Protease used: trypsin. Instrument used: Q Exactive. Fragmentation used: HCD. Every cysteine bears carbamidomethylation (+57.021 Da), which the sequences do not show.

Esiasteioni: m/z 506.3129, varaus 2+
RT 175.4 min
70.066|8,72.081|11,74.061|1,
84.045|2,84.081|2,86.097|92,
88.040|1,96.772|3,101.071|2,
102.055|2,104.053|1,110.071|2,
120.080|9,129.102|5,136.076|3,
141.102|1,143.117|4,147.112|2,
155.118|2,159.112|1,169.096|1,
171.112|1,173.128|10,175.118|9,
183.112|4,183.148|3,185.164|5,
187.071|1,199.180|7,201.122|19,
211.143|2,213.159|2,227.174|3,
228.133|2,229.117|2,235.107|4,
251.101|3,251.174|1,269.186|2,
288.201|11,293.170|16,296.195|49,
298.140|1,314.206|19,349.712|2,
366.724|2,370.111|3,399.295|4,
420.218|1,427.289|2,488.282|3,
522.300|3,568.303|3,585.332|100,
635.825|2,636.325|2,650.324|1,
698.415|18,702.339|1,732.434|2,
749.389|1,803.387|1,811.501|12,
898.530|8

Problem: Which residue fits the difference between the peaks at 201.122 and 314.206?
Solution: The two peaks differ by 113.084; this matches leucine or isoleucine (L/I), residue mass 113.084.

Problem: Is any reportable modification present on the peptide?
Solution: No, there is none to report.

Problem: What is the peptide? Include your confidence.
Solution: SLLLPEALR 95%

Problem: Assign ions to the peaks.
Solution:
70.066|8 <imm P>,72.081|11 <none>,74.061|1 <none>,
84.045|2 <imm E-H2O>,84.081|2 <none>,86.097|92 <imm L/I>,
88.040|1 <none>,96.772|3 <none>,101.071|2 <none>,
102.055|2 <imm E>,104.053|1 <none>,110.071|2 <none>,
120.080|9 <none>,129.102|5 <none>,136.076|3 <none>,
141.102|1 <none>,143.117|4 <none>,147.112|2 <none>,
155.118|2 <none>,159.112|1 <none>,169.096|1 <none>,
171.112|1 <none>,173.128|10 <a2>,175.118|9 <y1>,
183.112|4 <b2-H2O>,183.148|3 <int(LP-CO)>,185.164|5 <none>,
187.071|1 <none>,199.180|7 <int(LL-CO)>,201.122|19 <b2>,
211.143|2 <int(LP)>,213.159|2 <none>,227.174|3 <int(LL)>,
228.133|2 <none>,229.117|2 <none>,235.107|4 <none>,
251.101|3 <none>,251.174|1 <none>,269.186|2 <none>,
288.201|11 <y2>,293.170|16 <y5 2+>,296.195|49 <b3-H2O>,
298.140|1 <int(PEA)>,314.206|19 <b3>,349.712|2 <y6 2+>,
366.724|2 <none>,370.111|3 <none>,399.295|4 <a4>,
420.218|1 <none>,427.289|2 <b4>,488.282|3 <y4>,
522.300|3 <none>,568.303|3 <y5-NH3>,585.332|100 <y5>,
635.825|2 <none>,636.325|2 <none>,650.324|1 <none>,
698.415|18 <y6>,702.339|1 <none>,732.434|2 <none>,
749.389|1 <none>,803.387|1 <none>,811.501|12 <y7>,
898.530|8 <none>

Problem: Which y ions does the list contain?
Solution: y1, y2, y4, y5, y6 and y7.

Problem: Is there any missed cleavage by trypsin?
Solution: No missed cleavages.

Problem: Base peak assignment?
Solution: The peak at m/z 585.332 belongs to y5, i.e. the last 5 residues (PEALR), charge 1+.

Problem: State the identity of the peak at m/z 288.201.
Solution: The signal at m/z 288.201 is annotated y2: the last 2 residues (LR), charge 1+.